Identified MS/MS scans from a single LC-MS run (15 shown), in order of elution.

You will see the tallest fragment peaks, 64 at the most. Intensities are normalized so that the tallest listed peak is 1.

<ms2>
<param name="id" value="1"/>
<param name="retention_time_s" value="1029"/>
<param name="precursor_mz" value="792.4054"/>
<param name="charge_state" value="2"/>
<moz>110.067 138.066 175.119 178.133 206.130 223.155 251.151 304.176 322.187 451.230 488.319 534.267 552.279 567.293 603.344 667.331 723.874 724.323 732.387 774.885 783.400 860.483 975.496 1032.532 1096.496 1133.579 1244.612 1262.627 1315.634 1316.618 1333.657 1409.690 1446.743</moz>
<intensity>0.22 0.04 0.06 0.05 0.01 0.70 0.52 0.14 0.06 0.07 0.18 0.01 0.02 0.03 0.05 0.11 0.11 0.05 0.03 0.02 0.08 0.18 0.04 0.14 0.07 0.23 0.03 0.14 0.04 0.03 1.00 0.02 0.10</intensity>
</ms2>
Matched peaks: 175.119 y1, 488.319 y4, 603.344 y5, 732.387 y6, 860.483 y7, 1032.532 y9, 1133.579 y10, 567.293 y10++, 1262.627 y11, 1333.657 y12, 667.331 y12++, 1446.743 y13, 723.874 y13++, 251.151 b2, 322.187 b3, 451.230 b4, 552.279 b5, 724.323 b7, 1096.496 b10, 1409.690 b13, 1244.612 y11-H2O, 304.176 b3-H2O, 534.267 b5-H2O, 223.155 a2, 783.400 prec-H2O++
Top hit: HIAETGDKEDSLLR
Estimated confidence: secure, 99%
Elemental formula: C66H110N20O25 | Intensity explained: 90% | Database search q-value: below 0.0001 | From protein: Alkaline phosphatase (SMACR_01952, A0A8S8ZLL2)

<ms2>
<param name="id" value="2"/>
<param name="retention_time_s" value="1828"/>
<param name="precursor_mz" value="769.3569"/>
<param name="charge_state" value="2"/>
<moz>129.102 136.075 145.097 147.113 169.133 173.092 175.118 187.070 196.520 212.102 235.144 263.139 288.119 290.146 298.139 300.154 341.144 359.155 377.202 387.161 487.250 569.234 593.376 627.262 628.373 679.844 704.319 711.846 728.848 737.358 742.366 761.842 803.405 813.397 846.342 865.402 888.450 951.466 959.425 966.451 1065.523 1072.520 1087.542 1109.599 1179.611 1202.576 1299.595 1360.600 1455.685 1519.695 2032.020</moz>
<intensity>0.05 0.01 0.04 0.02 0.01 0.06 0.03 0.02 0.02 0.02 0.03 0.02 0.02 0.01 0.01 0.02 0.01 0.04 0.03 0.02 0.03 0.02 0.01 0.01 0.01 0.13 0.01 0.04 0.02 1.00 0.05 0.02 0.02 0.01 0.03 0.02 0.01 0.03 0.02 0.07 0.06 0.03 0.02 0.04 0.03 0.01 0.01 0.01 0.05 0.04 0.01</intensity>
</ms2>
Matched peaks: 175.118 y1, 711.846 y12++, 387.161 b3, 359.155 b6++, 846.342 b7, 959.425 b8, 1072.520 b9, 803.405 y7-H2O, 679.844 y12-CH4SO++, 569.234 b5-NH3, 1299.595 b12-CH4SO, 737.358 prec-CH4SO++
Top hit: DRDAQMEIIGSM[+15.9949]R
Estimated confidence: probable, 90%
Elemental formula: C60H104N20O23S2 | Intensity explained: 59% | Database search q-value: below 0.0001 | From protein: F-actin-capping protein subunit beta (SMACR_05175, A0A8S8ZTX3)

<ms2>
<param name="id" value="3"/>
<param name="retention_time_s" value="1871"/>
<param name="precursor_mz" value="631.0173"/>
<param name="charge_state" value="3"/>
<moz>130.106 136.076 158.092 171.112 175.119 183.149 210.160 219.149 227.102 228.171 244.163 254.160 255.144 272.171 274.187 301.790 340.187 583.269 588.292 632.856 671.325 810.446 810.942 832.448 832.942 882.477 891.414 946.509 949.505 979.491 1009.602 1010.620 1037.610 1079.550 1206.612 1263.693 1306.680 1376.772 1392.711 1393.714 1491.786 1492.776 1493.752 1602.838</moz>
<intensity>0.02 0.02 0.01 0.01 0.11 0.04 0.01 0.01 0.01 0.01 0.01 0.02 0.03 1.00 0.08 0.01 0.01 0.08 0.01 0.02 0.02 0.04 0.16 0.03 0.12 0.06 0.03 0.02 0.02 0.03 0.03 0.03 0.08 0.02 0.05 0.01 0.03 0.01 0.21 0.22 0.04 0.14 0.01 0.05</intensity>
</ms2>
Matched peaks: 175.119 y1, 272.171 y2, 832.448 y14++, 228.171 b2, 1037.610 b9, 1263.693 b11, 1376.772 b12, 810.446 b14++, 158.092 y1-NH3, 254.160 y2-H2O, 255.144 y2-NH3, 949.505 y8-H2O, 210.160 b2-H2O, 1602.838 b14-NH3, 227.102 int(PE), 340.187 int(IPE), 583.269 int(PELQD)
Top hit: KVSVQERPIPELQDPR
Estimated confidence: probable, 90%
Elemental formula: C82H139N25O26 | Intensity explained: 51% | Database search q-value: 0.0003 | From protein: S-(Hydroxymethyl)glutathione dehydrogenase (SMACR_00118, A0A8S8ZQR7)

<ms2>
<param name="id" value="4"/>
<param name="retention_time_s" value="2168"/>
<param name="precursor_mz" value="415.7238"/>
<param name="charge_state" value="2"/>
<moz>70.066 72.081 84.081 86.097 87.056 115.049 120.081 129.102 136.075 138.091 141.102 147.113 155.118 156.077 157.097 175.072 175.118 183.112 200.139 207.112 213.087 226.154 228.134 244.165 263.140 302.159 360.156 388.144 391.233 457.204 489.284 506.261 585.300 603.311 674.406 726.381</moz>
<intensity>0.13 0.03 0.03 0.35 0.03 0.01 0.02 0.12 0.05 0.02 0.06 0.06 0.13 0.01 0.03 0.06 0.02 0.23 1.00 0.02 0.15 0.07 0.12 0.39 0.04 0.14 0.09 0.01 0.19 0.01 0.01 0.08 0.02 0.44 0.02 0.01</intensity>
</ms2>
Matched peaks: 147.113 y1, 244.165 y2, 391.233 y3, 506.261 y4, 603.311 y5, 302.159 y5++, 228.134 b2, 129.102 y1-H2O, 226.154 y2-H2O, 585.300 y5-H2O, 87.056 a1, 200.139 a2, 213.087 int(PD), 360.156 int(PDF), 457.204 int(PDFP), 70.066 immonium P, 84.081 immonium K-NH3, 86.097 immonium L/I, 120.081 immonium F
Top hit: NLPDFPK
Estimated confidence: secure, 99%
Elemental formula: C39H59N9O11 | Intensity explained: 82% | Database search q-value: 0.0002 | From protein: Cryptochrome DASH (SMACR_01274, A0A8S8ZWB4)

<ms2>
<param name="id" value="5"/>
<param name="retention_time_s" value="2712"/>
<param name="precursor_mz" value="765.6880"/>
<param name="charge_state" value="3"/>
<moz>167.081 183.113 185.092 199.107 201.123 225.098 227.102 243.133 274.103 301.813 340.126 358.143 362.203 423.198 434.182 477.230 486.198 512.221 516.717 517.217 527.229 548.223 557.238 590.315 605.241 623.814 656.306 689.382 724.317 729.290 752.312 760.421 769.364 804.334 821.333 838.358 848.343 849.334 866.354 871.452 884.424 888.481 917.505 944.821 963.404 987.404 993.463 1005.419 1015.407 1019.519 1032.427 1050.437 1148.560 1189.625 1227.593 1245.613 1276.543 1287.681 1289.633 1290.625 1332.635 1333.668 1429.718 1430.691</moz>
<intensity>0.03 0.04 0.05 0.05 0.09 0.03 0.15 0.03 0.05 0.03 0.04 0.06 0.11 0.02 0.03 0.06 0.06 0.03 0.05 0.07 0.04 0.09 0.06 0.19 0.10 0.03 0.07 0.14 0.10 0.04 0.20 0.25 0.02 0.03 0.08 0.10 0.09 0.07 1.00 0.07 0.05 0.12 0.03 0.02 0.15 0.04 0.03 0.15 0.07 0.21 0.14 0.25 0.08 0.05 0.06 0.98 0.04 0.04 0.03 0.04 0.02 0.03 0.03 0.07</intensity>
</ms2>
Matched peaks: 362.203 y3, 477.230 y4, 590.315 y5, 689.382 y6, 760.421 y7, 888.481 y8, 1019.519 y9, 1148.560 y10, 1245.613 y11, 1332.635 y12, 225.098 b2, 340.126 b3, 548.223 b5, 605.241 b6, 752.312 b7, 866.354 b8, 963.404 b9, 1050.437 b10, 1276.543 b12, 871.452 y8-NH3, 1227.593 y11-H2O, 848.343 b8-H2O, 849.334 b8-NH3, 1032.427 b10-H2O, 516.717 b10-H2O++, 724.317 a7, 838.358 a8, 167.081 int(PS-H2O), 185.092 int(PS), 199.107 int(PE-CO), 227.102 int(PE), 358.143 int(PEM), 486.198 int(PEMQ), 557.238 int(PEMQA), 656.306 int(PEMQAV)
Top hit: HSDHAGFNPSPEMQAVLDSQK
Estimated confidence: secure, 99%
Elemental formula: C97H147N29O34S | Intensity explained: 80% | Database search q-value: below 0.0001 | From protein: Uncharacterized protein (SMACR_02575, A0A8S8ZX49)

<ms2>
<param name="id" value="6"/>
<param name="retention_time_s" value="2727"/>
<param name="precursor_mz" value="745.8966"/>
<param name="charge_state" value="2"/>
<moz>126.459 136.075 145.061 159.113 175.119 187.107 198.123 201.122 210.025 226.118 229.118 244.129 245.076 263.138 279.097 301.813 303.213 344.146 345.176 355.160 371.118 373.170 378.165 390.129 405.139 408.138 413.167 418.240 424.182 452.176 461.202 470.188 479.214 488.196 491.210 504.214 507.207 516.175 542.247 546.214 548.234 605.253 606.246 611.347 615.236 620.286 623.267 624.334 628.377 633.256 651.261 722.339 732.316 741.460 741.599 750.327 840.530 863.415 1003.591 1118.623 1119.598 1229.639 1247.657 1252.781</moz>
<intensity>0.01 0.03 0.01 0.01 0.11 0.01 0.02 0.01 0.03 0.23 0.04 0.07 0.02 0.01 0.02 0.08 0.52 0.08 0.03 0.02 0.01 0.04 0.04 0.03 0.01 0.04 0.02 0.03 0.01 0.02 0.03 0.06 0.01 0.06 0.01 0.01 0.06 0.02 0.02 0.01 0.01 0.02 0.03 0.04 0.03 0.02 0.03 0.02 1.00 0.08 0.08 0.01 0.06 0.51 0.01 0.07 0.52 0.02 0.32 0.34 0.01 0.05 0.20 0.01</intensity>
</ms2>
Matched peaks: 175.119 y1, 303.213 y2, 418.240 y3, 628.377 y5, 741.460 y6, 840.530 y7, 1003.591 y8, 1118.623 y9, 1247.657 y10, 624.334 y10++, 145.061 b2, 244.129 b3, 373.170 b4, 488.196 b5, 651.261 b6, 750.327 b7, 863.415 b8, 611.347 y5-NH3, 1229.639 y10-H2O, 226.118 b3-H2O, 355.160 b4-H2O, 470.188 b5-H2O, 633.256 b6-H2O, 732.316 b7-H2O, 345.176 a4, 623.267 a6, 722.339 a7, 159.113 int(SV-CO), 187.107 int(SV), 201.122 int(VE-CO), 229.118 int(VE), 245.076 int(ED), 263.138 int(YV), 279.097 int(DY), 344.146 int(VED), 378.165 int(DYV), 390.129 int(EDY-H2O), 408.138 int(EDY), 507.207 int(VEDY), 136.075 immonium Y
Top hit: GSVEDYVIPIDKR
Estimated confidence: secure, 99%
Elemental formula: C66H107N17O22 | Intensity explained: 91% | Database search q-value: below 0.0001 | From protein: Uncharacterized protein (SMACR_09010, A0A8S8ZXC1)

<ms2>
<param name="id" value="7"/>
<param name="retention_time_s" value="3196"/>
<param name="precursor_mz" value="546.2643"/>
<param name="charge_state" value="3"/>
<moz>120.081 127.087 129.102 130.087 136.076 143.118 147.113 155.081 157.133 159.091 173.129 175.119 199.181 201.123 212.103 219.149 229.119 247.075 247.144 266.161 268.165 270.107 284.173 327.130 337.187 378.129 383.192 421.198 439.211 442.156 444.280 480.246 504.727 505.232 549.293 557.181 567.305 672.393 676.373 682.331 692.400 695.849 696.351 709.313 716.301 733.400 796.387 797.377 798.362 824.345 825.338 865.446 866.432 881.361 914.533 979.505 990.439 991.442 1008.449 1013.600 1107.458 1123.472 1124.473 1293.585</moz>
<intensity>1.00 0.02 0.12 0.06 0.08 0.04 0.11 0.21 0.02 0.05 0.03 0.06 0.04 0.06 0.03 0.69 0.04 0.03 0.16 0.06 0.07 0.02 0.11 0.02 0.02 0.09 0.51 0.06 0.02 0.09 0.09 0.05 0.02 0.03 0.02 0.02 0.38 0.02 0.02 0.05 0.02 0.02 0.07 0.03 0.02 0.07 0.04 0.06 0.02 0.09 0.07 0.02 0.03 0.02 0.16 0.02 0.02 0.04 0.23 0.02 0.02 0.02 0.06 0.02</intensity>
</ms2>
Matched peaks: 147.113 y1, 284.173 y2, 567.305 y4, 682.331 y5, 1008.449 y8, 504.727 y8++, 1123.472 y9, 1293.585 y11, 247.144 b2, 129.102 y1-H2O, 130.087 y1-NH3, 266.161 y2-H2O, 549.293 y4-H2O, 990.439 y8-H2O, 991.442 y8-NH3, 219.149 a2, 127.087 int(PG-CO), 155.081 int(PG), 201.123 int(ID-CO), 212.103 int(PN), 229.119 int(ID), 268.165 int(PGI), 327.130 int(DPN), 383.192 int(PGID), 421.198 int(PWH), 442.156 int(DPND), 480.246 int(PGIDP), 120.081 immonium F, 159.091 immonium W
Top hit: FVPGIDPNDDPWHK
Estimated confidence: secure, 99%
Elemental formula: C76H105N19O22 | Intensity explained: 74% | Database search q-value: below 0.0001 | From protein: Uncharacterized protein (SMACR_05434, A0A8S8ZN17)

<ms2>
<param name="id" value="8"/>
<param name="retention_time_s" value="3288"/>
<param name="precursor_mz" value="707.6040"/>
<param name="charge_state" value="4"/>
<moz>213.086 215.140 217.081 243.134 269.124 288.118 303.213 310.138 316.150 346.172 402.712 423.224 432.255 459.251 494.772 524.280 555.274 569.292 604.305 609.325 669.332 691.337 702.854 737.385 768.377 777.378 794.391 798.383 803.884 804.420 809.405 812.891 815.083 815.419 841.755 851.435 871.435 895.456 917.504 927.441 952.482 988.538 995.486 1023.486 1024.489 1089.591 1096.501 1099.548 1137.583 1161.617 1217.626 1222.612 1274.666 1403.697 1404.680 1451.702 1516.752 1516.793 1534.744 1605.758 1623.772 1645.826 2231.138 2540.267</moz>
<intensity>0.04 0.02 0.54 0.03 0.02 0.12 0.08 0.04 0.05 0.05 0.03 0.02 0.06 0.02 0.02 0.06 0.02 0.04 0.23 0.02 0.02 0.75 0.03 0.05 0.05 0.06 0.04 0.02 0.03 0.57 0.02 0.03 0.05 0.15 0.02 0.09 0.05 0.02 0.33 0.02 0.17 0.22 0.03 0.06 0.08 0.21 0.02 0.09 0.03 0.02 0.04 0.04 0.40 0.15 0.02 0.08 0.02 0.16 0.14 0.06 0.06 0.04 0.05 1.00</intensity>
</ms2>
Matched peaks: 303.213 y2, 432.255 y3, 604.305 y5, 691.337 y6, 346.172 y6++, 804.420 y7, 402.712 y7++, 917.504 y8, 459.251 y8++, 988.538 y9, 494.772 y9++, 1089.591 y10, 609.325 y12++, 1274.666 y13, 1403.697 y14, 1516.793 y15, 1645.826 y16, 995.486 y19++, 2231.138 y21, 815.083 y23+++, 2540.267 y24, 217.081 b2, 288.118 b3, 777.378 b14++, 213.086 int(PD), 215.140 int(EL-CO), 243.134 int(EL), 310.138 int(PPD), 423.224 int(PPDL), 569.292 int(PDLKD)
Top hit: SEAPPDLKDQTELEGGATALLSGDEKR
Estimated confidence: secure, 99%
Elemental formula: C118H195N33O47 | Intensity explained: 76% | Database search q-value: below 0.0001 | From protein: Prolyl 4-hydroxylase alpha subunit domain-containing protein (SMACR_07835, A0A8S8ZQ74)

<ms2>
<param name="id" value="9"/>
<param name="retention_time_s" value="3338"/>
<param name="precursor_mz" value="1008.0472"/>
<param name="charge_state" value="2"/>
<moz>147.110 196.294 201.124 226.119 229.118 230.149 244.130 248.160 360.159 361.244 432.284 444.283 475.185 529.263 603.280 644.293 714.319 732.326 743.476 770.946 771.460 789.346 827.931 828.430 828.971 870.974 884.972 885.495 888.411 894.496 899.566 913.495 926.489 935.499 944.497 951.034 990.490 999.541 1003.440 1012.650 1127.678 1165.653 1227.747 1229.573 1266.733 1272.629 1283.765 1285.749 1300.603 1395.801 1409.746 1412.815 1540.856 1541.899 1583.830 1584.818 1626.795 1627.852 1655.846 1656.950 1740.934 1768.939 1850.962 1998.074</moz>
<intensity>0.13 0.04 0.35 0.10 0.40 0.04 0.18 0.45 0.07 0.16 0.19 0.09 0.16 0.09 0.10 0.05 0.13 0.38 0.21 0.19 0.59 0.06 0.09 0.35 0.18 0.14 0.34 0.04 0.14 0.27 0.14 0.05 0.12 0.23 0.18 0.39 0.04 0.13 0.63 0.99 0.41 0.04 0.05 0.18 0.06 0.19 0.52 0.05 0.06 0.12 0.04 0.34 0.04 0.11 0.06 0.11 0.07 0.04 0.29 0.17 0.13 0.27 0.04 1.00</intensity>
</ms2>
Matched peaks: 147.110 y1, 248.160 y2, 361.244 y3, 432.284 y4, 743.476 y7, 899.566 y8, 1012.650 y9, 1127.678 y10, 1283.765 y12, 1412.815 y13, 770.946 y14++, 229.118 b2, 360.159 b3, 475.185 b4, 603.280 b5, 732.326 b6, 789.346 b7, 888.411 b8, 1003.440 b9, 1272.629 b11, 1583.830 b14, 827.931 b15++, 230.149 y2-H2O, 1266.733 y12-NH3, 1395.801 y13-NH3, 1768.939 y16-H2O, 884.972 y16-H2O++, 714.319 b6-H2O, 1850.962 b17-H2O, 926.489 b17-NH3++, 201.124 a2, 999.541 prec-NH3++, 244.130 int(DK)
Top hit: DLMDKEGVDLRPTIAITK
Estimated confidence: secure, 99%
Elemental formula: C87H151N23O29S | Intensity explained: 60% | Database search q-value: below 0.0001 | From protein: GTP cyclohydrolase II (SMACR_07018, A0A8S8ZCW7)

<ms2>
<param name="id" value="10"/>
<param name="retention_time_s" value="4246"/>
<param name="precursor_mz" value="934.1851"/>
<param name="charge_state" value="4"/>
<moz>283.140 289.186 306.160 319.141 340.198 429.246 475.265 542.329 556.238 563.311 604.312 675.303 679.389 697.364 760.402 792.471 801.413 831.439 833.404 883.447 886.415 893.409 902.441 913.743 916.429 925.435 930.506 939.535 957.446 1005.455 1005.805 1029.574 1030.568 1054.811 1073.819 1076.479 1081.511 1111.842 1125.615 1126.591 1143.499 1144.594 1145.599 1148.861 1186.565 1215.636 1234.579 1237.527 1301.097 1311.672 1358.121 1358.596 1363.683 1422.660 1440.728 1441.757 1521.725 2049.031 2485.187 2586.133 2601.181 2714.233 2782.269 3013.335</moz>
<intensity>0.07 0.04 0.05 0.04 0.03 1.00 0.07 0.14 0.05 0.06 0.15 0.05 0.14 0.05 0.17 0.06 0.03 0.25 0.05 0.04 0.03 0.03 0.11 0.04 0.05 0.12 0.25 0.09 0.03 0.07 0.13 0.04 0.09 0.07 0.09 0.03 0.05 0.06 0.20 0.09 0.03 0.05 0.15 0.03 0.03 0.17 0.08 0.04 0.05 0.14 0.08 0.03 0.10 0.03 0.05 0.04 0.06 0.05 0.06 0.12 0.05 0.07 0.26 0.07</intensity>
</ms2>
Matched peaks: 429.246 y4, 542.329 y5, 679.389 y6, 340.198 y6++, 792.471 y7, 939.535 y8, 1125.615 y10, 563.311 y10++, 1311.672 y11, 1440.728 y12, 2601.181 y23, 1301.097 y23++, 1005.455 y27+++, 1234.579 y22-H2O++, 556.238 b6-NH3, 283.140 int(PGQ), 319.141 int(NGF)
Top hit: TATQNGFGNELDDNTDKAANTDEWGEFLHIPGQK
Estimated confidence: probable, 90%
Elemental formula: C160H237N45O59 | Intensity explained: 38% | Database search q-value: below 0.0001 | From protein: Vacuolar protein sorting-associated protein 1 (SMACR_04485, A0A8S8ZX08)
Apparently also in the isolation window: SNGSGTM[+15.9949]ADVVAGVEWAAK/2 at m/z 933.44, with 289.186 y3, 475.265 y4, 604.312 y5, 760.402 y7, 831.439 y8, 930.506 y9, 1029.574 y10, 1144.594 y11, 1215.636 y12

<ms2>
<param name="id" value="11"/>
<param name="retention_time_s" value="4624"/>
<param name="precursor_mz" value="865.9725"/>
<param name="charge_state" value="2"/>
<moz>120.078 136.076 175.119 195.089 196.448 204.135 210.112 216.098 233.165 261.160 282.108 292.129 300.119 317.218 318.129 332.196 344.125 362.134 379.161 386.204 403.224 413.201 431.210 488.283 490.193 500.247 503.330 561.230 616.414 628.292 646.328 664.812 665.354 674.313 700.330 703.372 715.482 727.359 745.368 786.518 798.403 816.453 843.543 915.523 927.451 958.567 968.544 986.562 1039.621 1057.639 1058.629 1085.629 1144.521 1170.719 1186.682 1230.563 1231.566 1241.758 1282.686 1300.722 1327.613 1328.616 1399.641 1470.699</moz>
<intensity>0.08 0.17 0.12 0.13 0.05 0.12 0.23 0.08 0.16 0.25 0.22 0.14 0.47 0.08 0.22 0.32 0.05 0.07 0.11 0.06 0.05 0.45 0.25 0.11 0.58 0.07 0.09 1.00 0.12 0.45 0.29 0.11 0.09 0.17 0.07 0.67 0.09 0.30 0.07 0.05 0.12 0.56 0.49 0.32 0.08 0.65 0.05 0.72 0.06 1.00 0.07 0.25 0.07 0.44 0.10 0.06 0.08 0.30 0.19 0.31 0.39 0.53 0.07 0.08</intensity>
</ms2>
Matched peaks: 175.119 y1, 503.330 y4, 616.414 y5, 715.482 y6, 786.518 y7, 843.543 y8, 958.567 y9, 1057.639 y10, 1170.719 y11, 1241.758 y12, 362.134 b3, 490.193 b4, 561.230 b5, 674.313 b6, 1039.621 y10-H2O, 344.125 b3-H2O, 379.161 int(SYQ), 136.076 immonium Y
Top hit: [-17.0265]-QSYQAIVDGAVLSIKR
Estimated confidence: secure, 99%
Elemental formula: C77H127N21O24 | Intensity explained: 37% | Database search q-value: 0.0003 | From protein: Neutral ceramidase (SMACR_03841, A0A8S9A0L2)
Apparently also in the isolation window: LFAAPSSEFDTEFLR/2 at m/z 865.43, with 261.160 b2, 332.196 b3, 927.451 y7, 1230.563 y10, 1327.613 y11

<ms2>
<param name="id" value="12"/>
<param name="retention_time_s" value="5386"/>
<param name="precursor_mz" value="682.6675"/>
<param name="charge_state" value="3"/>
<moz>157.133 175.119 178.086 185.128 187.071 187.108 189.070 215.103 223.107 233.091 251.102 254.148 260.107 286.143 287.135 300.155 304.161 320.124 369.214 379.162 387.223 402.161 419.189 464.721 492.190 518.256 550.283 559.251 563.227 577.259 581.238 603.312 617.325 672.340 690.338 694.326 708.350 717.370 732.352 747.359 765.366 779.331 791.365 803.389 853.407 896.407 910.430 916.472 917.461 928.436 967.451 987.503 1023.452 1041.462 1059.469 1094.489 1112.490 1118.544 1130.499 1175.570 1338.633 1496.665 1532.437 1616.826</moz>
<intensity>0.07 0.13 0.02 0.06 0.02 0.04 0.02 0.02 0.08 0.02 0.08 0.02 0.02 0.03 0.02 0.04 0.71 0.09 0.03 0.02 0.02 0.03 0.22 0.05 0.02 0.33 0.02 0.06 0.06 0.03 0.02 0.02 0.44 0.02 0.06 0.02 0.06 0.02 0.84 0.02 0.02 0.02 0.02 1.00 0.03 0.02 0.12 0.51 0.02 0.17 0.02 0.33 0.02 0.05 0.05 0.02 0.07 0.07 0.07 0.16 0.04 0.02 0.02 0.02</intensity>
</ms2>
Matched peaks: 175.119 y1, 304.161 y2, 419.189 y3, 518.256 y4, 617.325 y5, 732.352 y6, 803.389 y7, 916.472 y8, 987.503 y9, 1118.544 y10, 1175.570 y11, 1338.633 y12, 251.102 b2, 550.283 b5, 708.350 b7, 928.436 b9, 1059.469 b10, 287.135 y2-NH3, 402.161 y3-NH3, 233.091 b2-H2O, 320.124 b3-H2O, 690.338 b7-H2O, 853.407 b8-H2O, 910.430 b9-H2O, 1041.462 b10-H2O, 223.107 a2, 157.133 int(AL-CO), 185.128 int(AL), 187.071 int(AD), 187.108 int(SV), 189.070 int(GM), 215.103 int(DV), 260.107 int(GMA), 300.155 int(LAD), 379.162 int(SAYG), 387.223 int(SSVL)
Top hit: YSSVLSAYGMALADVVDER
Estimated confidence: secure, 99%
Elemental formula: C89H140N22O31S | Intensity explained: 88% | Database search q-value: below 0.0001 | From protein: 5-oxoprolinase (SMACR_03136, A0A8S8ZXX1)

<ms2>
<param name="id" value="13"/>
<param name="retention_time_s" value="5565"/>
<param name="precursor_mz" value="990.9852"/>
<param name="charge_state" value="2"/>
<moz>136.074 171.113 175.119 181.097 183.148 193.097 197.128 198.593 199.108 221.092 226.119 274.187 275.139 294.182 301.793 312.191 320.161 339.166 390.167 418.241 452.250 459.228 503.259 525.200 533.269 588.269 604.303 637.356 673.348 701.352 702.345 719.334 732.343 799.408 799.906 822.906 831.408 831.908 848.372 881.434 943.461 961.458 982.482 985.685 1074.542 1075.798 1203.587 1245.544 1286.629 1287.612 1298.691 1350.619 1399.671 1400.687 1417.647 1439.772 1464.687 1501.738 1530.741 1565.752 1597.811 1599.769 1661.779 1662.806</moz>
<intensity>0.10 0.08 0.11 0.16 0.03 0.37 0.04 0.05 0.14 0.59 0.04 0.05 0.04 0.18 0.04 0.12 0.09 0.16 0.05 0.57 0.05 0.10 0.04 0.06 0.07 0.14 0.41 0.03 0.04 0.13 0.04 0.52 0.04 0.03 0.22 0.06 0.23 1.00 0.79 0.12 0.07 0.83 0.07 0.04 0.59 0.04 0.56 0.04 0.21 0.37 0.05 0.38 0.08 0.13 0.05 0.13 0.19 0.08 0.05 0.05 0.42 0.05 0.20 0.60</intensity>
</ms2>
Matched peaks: 175.119 y1, 274.187 y2, 418.241 y4, 533.269 y5, 604.303 y6, 719.334 y7, 848.372 y8, 961.458 y9, 1074.542 y10, 1203.587 y11, 1350.619 y12, 831.408 y15++, 221.092 b2, 320.161 b3, 1286.629 y12-CH4SO, 1597.811 y15-CH4SO, 799.408 y15-CH4SO++, 193.097 a2, 171.113 int(PT-CO), 181.097 int(PT-H2O), 197.128 int(VP), 199.108 int(PT), 294.182 int(PTL-H2O), 312.191 int(PTL), 390.167 int(LM[+15.9949]E), 459.228 int(PTLM[+15.9949]), 588.269 int(PTLM[+15.9949]E), 701.352 int(PTLM[+15.9949]EL), 136.074 immonium Y
Top hit: GYVPTLM[+15.9949]ELLEDADGSVR
Estimated confidence: secure, 99%
Elemental formula: C85H137N21O31S | Intensity explained: 65% | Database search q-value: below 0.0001 | From protein: TOG domain-containing protein (SMACR_00859, A0A8S9A486)

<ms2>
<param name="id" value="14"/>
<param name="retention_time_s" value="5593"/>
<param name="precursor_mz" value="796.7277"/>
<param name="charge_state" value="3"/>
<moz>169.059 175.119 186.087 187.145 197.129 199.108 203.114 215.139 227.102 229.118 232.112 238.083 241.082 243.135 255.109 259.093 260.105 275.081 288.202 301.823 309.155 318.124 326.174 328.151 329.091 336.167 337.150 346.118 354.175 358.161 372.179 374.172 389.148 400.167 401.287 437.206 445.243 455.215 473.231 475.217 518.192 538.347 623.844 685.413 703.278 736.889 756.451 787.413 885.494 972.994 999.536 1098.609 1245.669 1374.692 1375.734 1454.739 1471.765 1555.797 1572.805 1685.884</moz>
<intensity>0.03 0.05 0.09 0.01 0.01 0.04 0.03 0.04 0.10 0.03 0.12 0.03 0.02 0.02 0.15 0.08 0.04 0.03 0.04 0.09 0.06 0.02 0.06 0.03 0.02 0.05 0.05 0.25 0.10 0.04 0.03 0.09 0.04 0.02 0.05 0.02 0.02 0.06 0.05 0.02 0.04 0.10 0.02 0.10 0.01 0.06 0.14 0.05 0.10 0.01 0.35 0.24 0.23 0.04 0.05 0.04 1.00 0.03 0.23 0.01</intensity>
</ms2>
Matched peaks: 175.119 y1, 288.202 y2, 401.287 y3, 538.347 y4, 685.413 y5, 756.451 y6, 885.494 y7, 999.536 y8, 1098.609 y9, 1245.669 y10, 1471.765 y12, 1572.805 y13, 1685.884 y14, 186.087 b2, 346.118 b3, 703.278 b6, 1454.739 y12-NH3, 1555.797 y13-NH3, 169.059 b2-NH3, 329.091 b3-NH3, 318.124 a3, 187.145 int(IT-CO), 197.129 int(IT-H2O), 199.108 int(TP), 215.139 int(IT), 227.102 int(PE), 229.118 int(VE), 232.112 int(C[+57.0215]V-CO), 241.082 int(EE-H2O), 243.135 int(EI), 259.093 int(EE), 260.105 int(C[+57.0215]V), 275.081 int(NC[+57.0215]), 328.151 int(TPE), 358.161 int(VEE), 372.179 int(EEI), 374.172 int(PEF), 389.148 int(C[+57.0215]VE), 475.217 int(TPEF), 518.192 int(C[+57.0215]VEE)
Top hit: ANC[+57.0215]VEEITPEFVNEAFHLLR
Estimated confidence: secure, 99%
Elemental formula: C106H162N28O33S | Intensity explained: 80% | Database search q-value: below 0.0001 | From protein: DNA replication licensing factor MCM6 (SMACR_07160, A0A8S8ZTQ8)

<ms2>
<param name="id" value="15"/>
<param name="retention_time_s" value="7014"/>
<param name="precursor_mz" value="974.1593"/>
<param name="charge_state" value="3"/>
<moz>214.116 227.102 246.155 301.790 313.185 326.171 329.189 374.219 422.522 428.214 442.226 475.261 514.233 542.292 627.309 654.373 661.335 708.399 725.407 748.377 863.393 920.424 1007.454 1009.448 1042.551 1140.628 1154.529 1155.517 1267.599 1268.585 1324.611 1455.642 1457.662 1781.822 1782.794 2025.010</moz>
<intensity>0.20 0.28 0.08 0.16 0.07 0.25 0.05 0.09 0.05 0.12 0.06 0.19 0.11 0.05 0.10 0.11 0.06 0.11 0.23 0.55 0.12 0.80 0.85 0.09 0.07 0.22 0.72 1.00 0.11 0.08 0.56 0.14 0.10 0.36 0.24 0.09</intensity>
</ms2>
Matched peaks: 246.155 y2, 374.219 y3, 475.261 y4, 661.335 y5, 748.377 y6, 863.393 y7, 920.424 y8, 1007.454 y9, 1154.529 y10, 1267.599 y11, 1324.611 y12, 1455.642 y13, 214.116 b2, 313.185 b3, 428.214 b4, 654.373 b6, 725.407 b7, 1140.628 b11, 708.399 b7-NH3, 227.102 int(PE), 326.171 int(VPE), 514.233 int(PEVMG)
Top hit: NVVDLLASTQVPEVMGIFSGDSWTQAR
Estimated confidence: secure, 99%
Elemental formula: C128H202N34O42S | Intensity explained: 70% | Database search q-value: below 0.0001 | From protein: Uncharacterized protein (SMACR_00206, A0A8S9A4A3)

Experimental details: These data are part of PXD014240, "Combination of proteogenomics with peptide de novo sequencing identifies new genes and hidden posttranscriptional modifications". Species sampled: Sordaria macrospora. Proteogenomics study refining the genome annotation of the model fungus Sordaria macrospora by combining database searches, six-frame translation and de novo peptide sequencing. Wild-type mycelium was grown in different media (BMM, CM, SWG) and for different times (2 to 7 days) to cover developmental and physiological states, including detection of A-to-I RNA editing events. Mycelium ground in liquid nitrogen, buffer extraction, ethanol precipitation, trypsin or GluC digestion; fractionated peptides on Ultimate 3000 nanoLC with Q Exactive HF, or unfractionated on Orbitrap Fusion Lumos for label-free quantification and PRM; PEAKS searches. Proteolytic enzyme: trypsin.